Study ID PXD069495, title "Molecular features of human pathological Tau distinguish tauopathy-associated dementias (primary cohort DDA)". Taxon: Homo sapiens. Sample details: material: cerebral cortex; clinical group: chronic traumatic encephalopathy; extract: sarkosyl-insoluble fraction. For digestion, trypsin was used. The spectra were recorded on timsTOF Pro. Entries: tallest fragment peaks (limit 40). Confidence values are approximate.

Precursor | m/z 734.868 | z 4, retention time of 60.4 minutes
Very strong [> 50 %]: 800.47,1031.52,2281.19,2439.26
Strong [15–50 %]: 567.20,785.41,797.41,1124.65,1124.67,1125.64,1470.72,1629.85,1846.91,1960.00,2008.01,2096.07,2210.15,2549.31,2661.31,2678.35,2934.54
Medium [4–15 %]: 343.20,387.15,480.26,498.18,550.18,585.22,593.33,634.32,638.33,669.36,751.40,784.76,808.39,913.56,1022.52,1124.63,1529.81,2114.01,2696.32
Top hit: [Gln->pyro-Glu]-QEEQSAAIHISETLEQKPHFESSTVK (0.90)
Modifications: cyclisation to pyroglutamate on the N-terminus
Chemical formula: C127H198N34O46
Calculated mass: 2935.4199 Da
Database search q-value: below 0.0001
Protein match: Band 4.1-like protein 3 (EPB41L3, Q9Y2J2)
Residues: 927-952
Neutral mass: 2935.443 Da
Fragment matches: 2439.26: y22, 1031.52: y9, 2281.19: y20, 2678.35: y24-H2O, 1846.91: y16, 2210.15: y19, 2549.31: y23-H2O, 567.20: b5-H2O, 1960.00: y17, 797.41: y7, 585.22: b5, 1529.81: y13, 387.15: internal EEQ, 343.20: internal SAAI, 2696.32: y24, 498.18: b4, 784.76: y21+++